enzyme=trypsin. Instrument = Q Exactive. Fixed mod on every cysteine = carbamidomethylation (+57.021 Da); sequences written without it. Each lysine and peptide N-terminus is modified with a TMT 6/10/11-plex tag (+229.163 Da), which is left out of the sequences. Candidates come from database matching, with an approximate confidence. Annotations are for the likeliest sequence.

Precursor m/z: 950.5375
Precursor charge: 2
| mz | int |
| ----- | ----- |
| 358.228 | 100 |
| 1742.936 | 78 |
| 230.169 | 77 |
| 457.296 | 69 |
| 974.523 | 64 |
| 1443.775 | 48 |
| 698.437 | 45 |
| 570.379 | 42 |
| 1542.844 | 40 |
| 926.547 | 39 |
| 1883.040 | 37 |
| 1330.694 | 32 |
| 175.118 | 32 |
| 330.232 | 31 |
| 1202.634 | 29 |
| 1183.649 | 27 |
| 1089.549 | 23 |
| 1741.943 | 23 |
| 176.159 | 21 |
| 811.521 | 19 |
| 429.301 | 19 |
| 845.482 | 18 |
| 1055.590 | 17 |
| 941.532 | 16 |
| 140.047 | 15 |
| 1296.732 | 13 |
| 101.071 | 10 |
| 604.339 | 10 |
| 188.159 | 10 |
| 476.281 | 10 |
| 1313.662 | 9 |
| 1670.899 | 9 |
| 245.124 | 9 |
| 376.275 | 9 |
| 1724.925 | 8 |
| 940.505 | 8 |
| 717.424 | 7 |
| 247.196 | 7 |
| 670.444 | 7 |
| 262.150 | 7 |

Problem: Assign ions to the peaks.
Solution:
- y1, 175.118
- y2, 262.150
- y4, 476.281
- y5, 604.339
- y6, 717.424
- y7, 845.482
- y8, 974.523
- y9, 1089.549
- y10, 1202.634
- y11, 1330.694
- y12, 1443.775
- y13, 1542.844
- b1, 358.228
- b2, 457.296
- b3, 570.379
- b4, 698.437
- b5, 811.521
- b6, 926.547
- b7, 1055.590
- b8, 1183.649
- b9, 1296.732
- y2-NH3, 245.124
- y11-NH3, 1313.662
- a1, 330.232
- a2, 429.301
- a4, 670.444
- precursor-H2O++, 941.532
- imm. Q, 101.071
- intact tag, 230.169

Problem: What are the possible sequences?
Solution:
1) QVLQLDEQIQTLSR (prob. 99%)

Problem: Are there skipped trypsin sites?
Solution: Zero.

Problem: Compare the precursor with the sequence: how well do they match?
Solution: Theoretical m/z = 950.5387, thus error = -1.3 ppm.